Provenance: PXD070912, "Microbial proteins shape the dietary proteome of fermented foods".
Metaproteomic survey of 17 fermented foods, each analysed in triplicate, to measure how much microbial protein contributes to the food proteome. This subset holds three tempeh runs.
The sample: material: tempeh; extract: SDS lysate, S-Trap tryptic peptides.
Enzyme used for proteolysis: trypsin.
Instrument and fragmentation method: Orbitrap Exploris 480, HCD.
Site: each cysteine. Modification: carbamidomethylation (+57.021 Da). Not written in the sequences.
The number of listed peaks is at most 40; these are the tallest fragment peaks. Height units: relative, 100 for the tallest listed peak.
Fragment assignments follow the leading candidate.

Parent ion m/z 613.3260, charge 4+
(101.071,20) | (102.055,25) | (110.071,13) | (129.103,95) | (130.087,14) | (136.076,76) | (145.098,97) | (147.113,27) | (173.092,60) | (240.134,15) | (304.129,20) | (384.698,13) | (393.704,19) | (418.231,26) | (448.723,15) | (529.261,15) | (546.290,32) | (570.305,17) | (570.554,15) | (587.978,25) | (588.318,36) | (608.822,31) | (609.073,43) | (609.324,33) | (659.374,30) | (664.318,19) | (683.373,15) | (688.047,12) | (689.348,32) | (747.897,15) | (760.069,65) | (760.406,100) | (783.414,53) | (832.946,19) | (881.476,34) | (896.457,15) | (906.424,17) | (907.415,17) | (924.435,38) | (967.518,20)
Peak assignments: y1 (147.113), y4 (418.231), y5 (546.290), y6 (659.374), y12^2+ (683.373), y13^2+ (747.897), y14^2+ (783.414), y15^2+ (832.946), y16^2+ (881.476), y18^2+ (967.518), y19^3+ (688.047), y21^3+ (760.069), y21^4+ (570.305), b2 (173.092), b7 (689.348), b8^2+ (393.704), b17^2+ (896.457), y1-18 (129.103), y1-17 (130.087), y5-17 (529.261), b8-18^2+ (384.698), a2 (145.098), p-18^4+ (608.822), p-17^4+ (609.073), imm. Q (101.071), imm. E (102.055), imm. Y (136.076), y21^4+ 13C (570.554), p-17^4+ 13C (609.324), y21^3+ 13C (760.406)
Peptide call: TASEKTAPVAEKAKDYTLQAAEK, firm
Chemical formula: C106H176N28O38 | Theoretical neutral mass: 2449.2700 Da | Precursor error: +2.0 ppm | Share of listed intensity explained: 83% | Bonds covered: 12 of 22 | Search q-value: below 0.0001 | Observed mass: 2449.275 Da | Order not fixed by the main ion series: T1-A2, S3-E4, T6-A7, K12-T17, A20-E22